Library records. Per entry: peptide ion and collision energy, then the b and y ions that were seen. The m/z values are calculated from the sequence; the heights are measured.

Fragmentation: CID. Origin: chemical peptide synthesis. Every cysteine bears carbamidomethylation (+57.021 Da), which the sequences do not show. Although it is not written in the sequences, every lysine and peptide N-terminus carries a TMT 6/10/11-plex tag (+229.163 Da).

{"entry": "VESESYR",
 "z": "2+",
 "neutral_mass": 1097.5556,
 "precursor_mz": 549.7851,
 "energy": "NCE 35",
 "msms": [[175.119, 230, "y1+"], [321.148, 130, "y5++"], [329.239, 210, "b1+"], [338.182, 110, "y2+"], [385.669, 20, "y6++"], [425.214, 1000, "y3+"], [458.281, 650, "b2+"], [545.313, 60, "b3+"], [641.289, 420, "y5+"], [674.356, 970, "b4+"], [761.388, 640, "b5+"], [770.332, 300, "y6+"], [924.451, 350, "b6+"]]}

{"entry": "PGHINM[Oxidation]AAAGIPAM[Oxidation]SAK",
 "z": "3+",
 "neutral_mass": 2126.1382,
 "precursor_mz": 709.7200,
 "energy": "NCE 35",
 "msms": [[376.276, 40, "y1+"], [425.239, 370, "y6++"], [447.313, 30, "y2+"], [448.237, 30, "b6++"], [481.781, 10, "y7++"], [483.755, 40, "b7++"], [510.291, 20, "y8++"], [519.274, 150, "b8++"], [534.345, 60, "y3+"], [545.810, 20, "y9++"], [554.792, 150, "b9++"], [583.303, 1000, "b10++"], [639.845, 520, "b11++"], [681.380, 40, "y4+"], [688.371, 70, "b12++"], [752.417, 20, "y5+"], [797.408, 30, "b14++"], [840.924, 20, "b15++"], [849.470, 760, "y6+"], [876.442, 20, "b16++"], [1019.576, 30, "y8+"], [1090.613, 10, "y9+"], [1108.577, 10, "b9+"], [1165.599, 10, "b10+"], [1278.683, 140, "b11+"]]}

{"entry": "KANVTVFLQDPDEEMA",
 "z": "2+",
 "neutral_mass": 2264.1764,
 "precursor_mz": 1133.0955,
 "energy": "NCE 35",
 "msms": [[587.428, 186, "b1+"], [658.465, 52, "b2+"], [666.426, 72, "b8++"], [691.260, 124, "y6+"], [730.456, 82, "b9++"], [772.508, 62, "b3+"], [787.969, 546, "b10++"], [806.287, 31, "y7+"], [836.495, 21, "b11++"], [871.577, 93, "b4+"], [894.009, 186, "b12++"], [934.346, 21, "y8+"], [958.530, 113, "b13++"], [972.624, 113, "b5+"], [1023.051, 175, "b14++"], [1047.430, 52, "y9+"], [1071.693, 247, "b6+"], [1088.572, 1000, "b15++"], [1194.498, 41, "y10+"], [1218.761, 165, "b7+"], [1331.845, 144, "b8+"], [1459.904, 155, "b9+"], [1574.931, 289, "b10+"]]}

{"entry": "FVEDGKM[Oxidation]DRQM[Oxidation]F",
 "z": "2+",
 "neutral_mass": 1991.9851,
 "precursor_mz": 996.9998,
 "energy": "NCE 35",
 "msms": [[377.239, 30, "b1+"], [476.307, 30, "b2+"], [597.281, 180, "y4+"], [605.350, 280, "b3+"], [637.315, 140, "y8++"], [694.829, 30, "y9++"], [698.863, 20, "b8++"], [712.308, 10, "y5+"], [720.377, 1000, "b4+"], [777.398, 40, "b5+"], [808.884, 40, "y11++"], [840.943, 20, "b10++"], [859.344, 30, "y6+"], [914.460, 60, "b11++"], [1134.656, 20, "b6+"], [1273.623, 380, "y8+"], [1388.650, 30, "y9+"], [1396.718, 170, "b8+"], [1552.819, 20, "b9+"]]}

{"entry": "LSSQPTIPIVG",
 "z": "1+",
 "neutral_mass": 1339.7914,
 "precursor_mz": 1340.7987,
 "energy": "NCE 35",
 "msms": [[430.286, 40, "b2+"], [517.318, 60, "b3+"], [599.376, 20, "y6+"], [645.377, 550, "b4+"], [696.429, 20, "y7+"], [742.430, 30, "b5+"], [824.488, 20, "y8+"], [843.477, 430, "b6+"], [911.520, 90, "y9+"], [956.561, 1000, "b7+"], [1053.614, 30, "b8+"], [1166.698, 70, "b9+"], [1265.767, 50, "b10+"]]}

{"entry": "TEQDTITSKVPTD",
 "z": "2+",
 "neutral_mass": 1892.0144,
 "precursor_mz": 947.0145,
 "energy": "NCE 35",
 "msms": [[332.145, 33, "y3+"], [460.260, 44, "b2+"], [545.321, 33, "y8++"], [588.319, 56, "b3+"], [595.845, 33, "y9++"], [653.359, 11, "y10++"], [703.346, 222, "b4+"], [717.388, 167, "y11++"], [731.911, 544, "b9++"], [781.445, 1000, "b10++"], [788.472, 78, "y5+"], [804.394, 267, "b5+"], [829.972, 200, "b11++"], [875.504, 111, "y6+"], [880.496, 645, "b12++"], [917.478, 355, "b6+"], [976.551, 56, "y7+"], [1018.525, 44, "b7+"], [1089.635, 22, "y8+"], [1105.557, 11, "b8+"], [1190.683, 111, "y9+"], [1305.710, 44, "y10+"], [1433.769, 22, "y11+"], [1462.815, 11, "b9+"], [1561.884, 22, "b10+"], [1562.811, 33, "y12+"]]}

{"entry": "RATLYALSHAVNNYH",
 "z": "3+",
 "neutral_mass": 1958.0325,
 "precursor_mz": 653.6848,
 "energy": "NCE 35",
 "msms": [[319.140, 30, "y2+"], [359.169, 110, "y6++"], [386.271, 40, "b1+"], [417.755, 30, "b5++"], [427.699, 40, "y7++"], [433.183, 20, "y3+"], [453.274, 50, "b6++"], [457.308, 10, "b2+"], [471.215, 60, "y8++"], [509.816, 190, "b7++"], [527.757, 40, "y9++"], [547.226, 240, "y4+"], [553.332, 180, "b8++"], [558.356, 10, "b3+"], [563.275, 30, "y10++"], [621.861, 540, "b9++"], [646.294, 40, "y5+"], [657.380, 80, "b10++"], [671.440, 20, "b4+"], [701.349, 20, "y12++"], [706.914, 150, "b11++"], [717.331, 120, "y6+"], [751.873, 30, "y13++"], [763.936, 70, "b12++"], [787.392, 30, "y14++"], [820.957, 440, "b13++"], [834.503, 50, "b5+"], [854.390, 110, "y7+"], [902.489, 1000, "b14++"], [905.541, 70, "b6+"], [941.422, 40, "y8+"], [1018.625, 50, "b7+"], [1054.506, 10, "y9+"], [1105.657, 80, "b8+"]]}

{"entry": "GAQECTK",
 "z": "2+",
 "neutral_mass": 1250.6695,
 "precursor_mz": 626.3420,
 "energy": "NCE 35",
 "msms": [[287.192, 330, "b1+"], [358.229, 400, "b2+"], [376.276, 790, "y1+"], [477.323, 430, "y2+"], [483.250, 80, "y6++"], [486.287, 850, "b3+"], [615.330, 690, "b4+"], [637.354, 1000, "y3+"], [766.397, 730, "y4+"], [775.361, 390, "b5+"], [876.408, 560, "b6+"], [894.455, 990, "y5+"], [965.492, 240, "y6+"]]}

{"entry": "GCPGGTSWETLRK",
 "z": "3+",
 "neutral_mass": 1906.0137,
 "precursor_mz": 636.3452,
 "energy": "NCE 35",
 "msms": [[287.192, 60, "b1+"], [323.234, 20, "y3++"], [373.758, 150, "y4++"], [376.276, 190, "y1+"], [438.279, 20, "y5++"], [447.222, 210, "b2+"], [531.319, 60, "y6++"], [544.275, 10, "b3+"], [574.835, 70, "y7++"], [601.297, 290, "b4+"], [625.359, 170, "y8++"], [645.461, 20, "y3+"], [653.869, 20, "y9++"], [658.318, 50, "b5+"], [682.380, 30, "y10++"], [730.907, 310, "y11++"], [746.509, 40, "y4+"], [759.366, 80, "b6+"], [766.380, 170, "b12++"], [810.922, 80, "y12++"], [846.398, 100, "b7+"], [875.551, 1000, "y5+"], [1032.477, 20, "b8+"], [1161.520, 90, "b9+"], [1262.567, 20, "b10+"], [1306.732, 20, "y9+"], [1375.651, 10, "b11+"]]}

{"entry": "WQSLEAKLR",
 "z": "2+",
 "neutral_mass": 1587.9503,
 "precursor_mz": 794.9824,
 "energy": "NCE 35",
 "msms": [[288.203, 10, "y2+"], [416.250, 160, "b1+"], [479.816, 10, "y6++"], [523.332, 10, "y7++"], [544.308, 140, "b2+"], [587.361, 20, "y8++"], [631.340, 110, "b3+"], [645.461, 40, "y3+"], [651.385, 60, "b7++"], [707.927, 150, "b8++"], [716.498, 1000, "y4+"], [744.424, 120, "b4+"], [845.541, 130, "y5+"], [873.467, 340, "b5+"], [944.504, 40, "b6+"], [958.625, 80, "y6+"], [1045.657, 230, "y7+"], [1173.715, 230, "y8+"], [1301.762, 60, "b7+"], [1414.846, 150, "b8+"]]}

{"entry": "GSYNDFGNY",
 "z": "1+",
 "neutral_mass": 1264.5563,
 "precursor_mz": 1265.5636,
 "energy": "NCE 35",
 "msms": [[374.224, 20, "b2+"], [537.287, 50, "b3+"], [651.330, 120, "b4+"], [766.357, 1000, "b5+"], [913.425, 230, "b6+"], [970.447, 150, "b7+"], [1084.490, 460, "b8+"]]}

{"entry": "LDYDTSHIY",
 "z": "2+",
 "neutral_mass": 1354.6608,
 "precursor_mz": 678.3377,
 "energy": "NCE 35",
 "msms": [[295.165, 20, "y2+"], [432.224, 20, "y3+"], [458.281, 50, "b2+"], [519.256, 10, "y4+"], [531.259, 1000, "b7++"], [587.801, 580, "b8++"], [620.304, 60, "y5+"], [621.345, 20, "b3+"], [736.371, 140, "b4+"], [837.419, 40, "b5+"], [898.394, 30, "y7+"], [924.451, 230, "b6+"], [1061.510, 80, "b7+"]]}

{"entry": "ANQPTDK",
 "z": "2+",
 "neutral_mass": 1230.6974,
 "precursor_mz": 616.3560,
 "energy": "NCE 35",
 "msms": [[301.207, 140, "b1+"], [345.205, 40, "y4++"], [376.276, 860, "y1+"], [415.250, 220, "b2+"], [466.256, 20, "y6++"], [491.303, 70, "y2+"], [543.309, 750, "b3+"], [592.350, 170, "y3+"], [640.362, 10, "b4+"], [689.403, 850, "y4+"], [741.409, 40, "b5+"], [817.462, 60, "y5+"], [856.436, 1000, "b6+"], [931.505, 190, "y6+"]]}

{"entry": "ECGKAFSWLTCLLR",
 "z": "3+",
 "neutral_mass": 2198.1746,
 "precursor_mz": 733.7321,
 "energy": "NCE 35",
 "msms": [[288.203, 33, "y2+"], [331.686, 100, "y5++"], [359.213, 233, "b1+"], [401.287, 33, "y3+"], [467.265, 300, "b4++"], [481.268, 33, "y7++"], [502.784, 300, "b5++"], [519.243, 100, "b2+"], [561.318, 167, "y4+"], [576.265, 800, "b3+"], [598.318, 633, "y9++"], [619.834, 733, "b7++"], [633.837, 200, "y10++"], [662.365, 333, "y5+"], [712.873, 733, "b8++"], [769.416, 800, "b9++"], [775.449, 300, "y6+"], [812.466, 167, "y11++"], [819.939, 400, "b10++"], [840.977, 233, "y12++"], [899.955, 867, "b11++"], [920.992, 1000, "y13++"], [933.523, 67, "b4+"], [956.497, 500, "b12++"], [961.529, 300, "y7+"], [1004.560, 100, "b5+"], [1013.039, 467, "b13++"], [1048.561, 433, "y8+"], [1151.628, 33, "b6+"], [1195.629, 200, "y9+"], [1238.660, 33, "b7+"], [1266.666, 167, "y10+"]]}